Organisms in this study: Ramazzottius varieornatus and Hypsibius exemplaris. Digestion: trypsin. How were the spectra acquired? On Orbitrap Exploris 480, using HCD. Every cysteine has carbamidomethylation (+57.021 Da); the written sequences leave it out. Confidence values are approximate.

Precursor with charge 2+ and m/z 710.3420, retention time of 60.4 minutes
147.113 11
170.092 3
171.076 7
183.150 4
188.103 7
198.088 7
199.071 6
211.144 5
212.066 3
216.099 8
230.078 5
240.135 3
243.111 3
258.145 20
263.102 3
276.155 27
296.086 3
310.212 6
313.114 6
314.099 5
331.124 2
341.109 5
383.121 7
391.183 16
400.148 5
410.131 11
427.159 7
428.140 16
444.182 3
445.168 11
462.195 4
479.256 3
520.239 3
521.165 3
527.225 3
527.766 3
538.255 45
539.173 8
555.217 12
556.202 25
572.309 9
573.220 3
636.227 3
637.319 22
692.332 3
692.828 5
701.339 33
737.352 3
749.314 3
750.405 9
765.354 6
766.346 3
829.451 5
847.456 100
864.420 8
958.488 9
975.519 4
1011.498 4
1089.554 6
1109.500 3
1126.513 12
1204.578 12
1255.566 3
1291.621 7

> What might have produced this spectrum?
QSDNQPLVFDEK (confidence 99%)

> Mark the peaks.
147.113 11 y1
170.092 3 none
171.076 7 none
183.150 4 int. PL-CO
188.103 7 a2
198.088 7 b2-H2O
199.071 6 b2-NH3
211.144 5 int. PL
212.066 3 none
216.099 8 b2
230.078 5 int. DN
240.135 3 none
243.111 3 int. NQ
258.145 20 y2-H2O
263.102 3 int. FD
276.155 27 y2
296.086 3 none
310.212 6 int. PLV
313.114 6 b3-H2O
314.099 5 b3-NH3
331.124 2 b3
341.109 5 none
383.121 7 none
391.183 16 y3
400.148 5 none
410.131 11 none
427.159 7 b4-H2O
428.140 16 b4-NH3
444.182 3 none
445.168 11 b4
462.195 4 none
479.256 3 y8-H2O^2
520.239 3 y4-H2O
521.165 3 none
527.225 3 none
527.766 3 none
538.255 45 y4
539.173 8 none
555.217 12 b5-H2O
556.202 25 b5-NH3
572.309 9 int. PLVFD
573.220 3 b5
636.227 3 none
637.319 22 y5
692.332 3 none
692.828 5 none
701.339 33 p-H2O^2
737.352 3 none
749.314 3 none
750.405 9 y6
765.354 6 b7-H2O
766.346 3 b7-NH3
829.451 5 y7-H2O
847.456 100 y7
864.420 8 b8-H2O
958.488 9 y8-NH3
975.519 4 y8
1011.498 4 b9-H2O
1089.554 6 y9
1109.500 3 none
1126.513 12 b10-H2O
1204.578 12 y10
1255.566 3 b11-H2O
1291.621 7 y11

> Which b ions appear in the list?
b2, b3, b4 and b5.

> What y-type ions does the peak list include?
y1, y2, y3, y4, y5, y6, y7, y8, y9, y10 and y11.